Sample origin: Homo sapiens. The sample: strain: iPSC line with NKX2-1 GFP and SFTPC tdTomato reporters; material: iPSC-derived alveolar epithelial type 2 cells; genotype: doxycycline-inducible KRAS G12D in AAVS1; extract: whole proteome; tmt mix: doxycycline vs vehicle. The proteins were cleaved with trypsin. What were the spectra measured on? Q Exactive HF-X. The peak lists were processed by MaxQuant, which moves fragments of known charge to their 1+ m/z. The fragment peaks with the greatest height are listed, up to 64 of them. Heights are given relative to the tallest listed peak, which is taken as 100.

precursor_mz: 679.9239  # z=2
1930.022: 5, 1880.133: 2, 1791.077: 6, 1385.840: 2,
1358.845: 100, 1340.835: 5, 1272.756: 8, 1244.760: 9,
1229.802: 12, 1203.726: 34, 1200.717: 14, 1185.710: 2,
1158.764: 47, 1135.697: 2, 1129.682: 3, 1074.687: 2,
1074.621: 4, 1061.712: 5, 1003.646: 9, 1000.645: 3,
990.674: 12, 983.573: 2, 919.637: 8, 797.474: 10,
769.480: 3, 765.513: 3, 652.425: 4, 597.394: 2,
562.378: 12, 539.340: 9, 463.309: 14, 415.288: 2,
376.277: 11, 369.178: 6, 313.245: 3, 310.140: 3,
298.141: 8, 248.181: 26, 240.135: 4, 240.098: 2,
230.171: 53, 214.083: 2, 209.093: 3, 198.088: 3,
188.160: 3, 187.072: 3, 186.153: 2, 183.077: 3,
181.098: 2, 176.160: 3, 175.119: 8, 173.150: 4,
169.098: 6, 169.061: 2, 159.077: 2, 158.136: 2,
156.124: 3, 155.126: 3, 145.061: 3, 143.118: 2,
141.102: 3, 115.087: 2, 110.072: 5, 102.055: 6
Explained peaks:
y1: 376.277
y2: 463.309
y3: 562.378
y4: 919.637
y5: 990.674
y6: 1061.712
y7: 1158.764
y8: 1229.802
b3: 298.141
b4: 369.178
b6: 797.474
b8: 983.573
b2-H2O: 183.077
a1: 102.055
a6: 769.480
p: 1358.845
internal APA: 240.135
internal PAAK(+229.16): 597.394
cleaved tag: 230.171
Leading candidate: (+42.01)-SAPAAK(+229.16)VSK(+229.16), probability 99%
PTMs: acetylation on the N-terminus, a TMT 6/10/11-plex tag on K6 and a TMT 6/10/11-plex tag on K9 | Elemental formula: C55[13C]8H109N13[15N]2O17 | Precursor error: -0.2 ppm | Matched intensity: 58% | Taxon: Homo sapiens | Neutral mass: 1357.833 Da | Order not shown by the fragments: none